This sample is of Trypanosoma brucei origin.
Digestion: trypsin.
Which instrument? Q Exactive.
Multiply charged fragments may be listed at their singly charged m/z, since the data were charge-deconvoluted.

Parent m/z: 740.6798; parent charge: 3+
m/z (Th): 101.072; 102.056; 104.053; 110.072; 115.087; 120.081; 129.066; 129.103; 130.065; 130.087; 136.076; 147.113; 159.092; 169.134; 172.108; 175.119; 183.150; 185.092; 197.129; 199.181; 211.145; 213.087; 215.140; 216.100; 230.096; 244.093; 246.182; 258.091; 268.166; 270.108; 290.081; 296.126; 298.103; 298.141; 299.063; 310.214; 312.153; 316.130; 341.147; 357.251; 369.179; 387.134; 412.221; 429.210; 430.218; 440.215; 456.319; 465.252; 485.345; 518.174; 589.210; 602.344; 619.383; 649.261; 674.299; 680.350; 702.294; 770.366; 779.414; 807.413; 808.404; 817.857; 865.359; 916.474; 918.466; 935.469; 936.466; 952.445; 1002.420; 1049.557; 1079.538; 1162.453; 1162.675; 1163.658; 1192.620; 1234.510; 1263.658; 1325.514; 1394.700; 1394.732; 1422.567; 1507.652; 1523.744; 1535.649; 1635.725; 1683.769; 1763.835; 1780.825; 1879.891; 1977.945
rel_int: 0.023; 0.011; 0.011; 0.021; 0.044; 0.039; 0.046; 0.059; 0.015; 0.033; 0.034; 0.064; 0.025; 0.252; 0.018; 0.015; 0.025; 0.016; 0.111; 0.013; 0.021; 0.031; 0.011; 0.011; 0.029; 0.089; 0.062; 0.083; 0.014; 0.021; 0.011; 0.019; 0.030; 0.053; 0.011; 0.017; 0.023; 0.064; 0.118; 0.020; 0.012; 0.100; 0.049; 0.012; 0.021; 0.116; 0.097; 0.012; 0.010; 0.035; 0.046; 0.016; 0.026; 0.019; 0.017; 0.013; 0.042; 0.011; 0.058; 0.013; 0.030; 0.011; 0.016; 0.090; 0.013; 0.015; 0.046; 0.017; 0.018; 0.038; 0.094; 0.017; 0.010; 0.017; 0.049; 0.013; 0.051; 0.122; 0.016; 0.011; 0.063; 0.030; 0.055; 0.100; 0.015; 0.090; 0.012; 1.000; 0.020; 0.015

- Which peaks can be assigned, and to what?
  101.072 = a2; 102.056 = imm E; 104.053 = imm M; 110.072 = imm H; 129.066 = b2; 129.103 = y1-H2O; 130.087 = y1-NH3; 136.076 = imm Y; 147.113 = y1; 169.134 = internal-PV-CO; 183.150 = internal-PI-CO; 185.092 = internal-DP-CO; 197.129 = internal-PV; 211.145 = internal-PI; 213.087 = internal-DP; 216.100 = a3; 230.096 = internal-PC[+57.0215]-CO; 244.093 = b3; 246.182 = y2; 258.091 = internal-PC[+57.0215]; 270.108 = internal-GDP; 290.081 = internal-C[+57.0215]E; 310.214 = internal-PIV; 341.147 = b4; 369.179 = internal-GDPV; 387.134 = internal-PC[+57.0215]E; 412.221 = a5; 440.215 = b5; 456.319 = y4; 518.174 = internal-PC[+57.0215]EM; 589.210 = internal-PC[+57.0215]EMA; 619.383 = y5; 702.294 = internal-PC[+57.0215]EMAL; 779.414 = y6; 916.474 = y7; 1079.538 = y8; 1192.620 = y9; 1263.658 = y10; 1394.700 = y11; 1523.744 = y12; 1683.769 = y13; 1780.825 = y14; 1879.891 = y15

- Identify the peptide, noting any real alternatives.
  AGDPVPC[+57.0215]EMALYHC[+57.0215]YPIVK
Confidence: 99%
Runners-up: -